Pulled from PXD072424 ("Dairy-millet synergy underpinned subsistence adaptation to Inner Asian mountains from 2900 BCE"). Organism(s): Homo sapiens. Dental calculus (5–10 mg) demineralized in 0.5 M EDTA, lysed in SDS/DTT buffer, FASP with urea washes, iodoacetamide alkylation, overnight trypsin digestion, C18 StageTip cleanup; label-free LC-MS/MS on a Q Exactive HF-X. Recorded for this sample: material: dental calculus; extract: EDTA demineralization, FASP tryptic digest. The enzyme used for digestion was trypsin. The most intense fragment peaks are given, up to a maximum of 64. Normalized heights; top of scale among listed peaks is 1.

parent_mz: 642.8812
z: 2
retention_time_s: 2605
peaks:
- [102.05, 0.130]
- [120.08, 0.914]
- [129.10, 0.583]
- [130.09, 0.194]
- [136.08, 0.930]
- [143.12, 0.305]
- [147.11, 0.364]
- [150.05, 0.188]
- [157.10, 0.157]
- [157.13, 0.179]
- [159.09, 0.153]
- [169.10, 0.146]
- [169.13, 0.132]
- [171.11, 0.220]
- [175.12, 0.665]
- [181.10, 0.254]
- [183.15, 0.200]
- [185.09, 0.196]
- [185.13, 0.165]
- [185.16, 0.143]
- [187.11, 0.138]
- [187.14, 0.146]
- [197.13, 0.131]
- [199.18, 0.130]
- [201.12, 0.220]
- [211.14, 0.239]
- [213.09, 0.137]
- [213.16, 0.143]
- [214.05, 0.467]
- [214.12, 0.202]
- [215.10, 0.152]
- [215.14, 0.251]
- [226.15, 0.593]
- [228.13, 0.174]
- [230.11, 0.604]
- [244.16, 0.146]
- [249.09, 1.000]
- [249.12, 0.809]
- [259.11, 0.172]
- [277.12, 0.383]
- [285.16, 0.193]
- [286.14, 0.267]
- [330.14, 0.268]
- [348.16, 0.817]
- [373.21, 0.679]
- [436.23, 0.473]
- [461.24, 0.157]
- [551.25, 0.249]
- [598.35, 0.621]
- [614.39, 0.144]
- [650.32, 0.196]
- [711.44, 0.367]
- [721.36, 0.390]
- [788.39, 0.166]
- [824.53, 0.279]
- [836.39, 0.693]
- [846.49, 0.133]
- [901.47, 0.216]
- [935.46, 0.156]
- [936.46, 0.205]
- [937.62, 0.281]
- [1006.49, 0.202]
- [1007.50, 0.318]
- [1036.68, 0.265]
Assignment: TM[Oxidation]VLILPKPEK (very strong, 99%)
Modifications: oxidation on M2 | Explained intensity: 28% | Backbone bonds with an ion: 7 of 10 | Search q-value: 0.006 | Protein: Antithrombin-III (SERPINC1, P01008) | Measured neutral mass: 1283.748 Da | Residues the ladder does not order: T1-M2, P7-K8, P9-E10
Peak labels:
- 102.05: immonium E
- 129.10: y1-H2O
- 130.09: y1-NH3
- 147.11: y1
- 185.09: b2-CH4SO
- 249.09: b2
- 348.16: b3
- 373.21: y3
- 461.24: b4
- 598.35: y5
- 711.44: y6
- 824.53: y7
- 1036.68: y9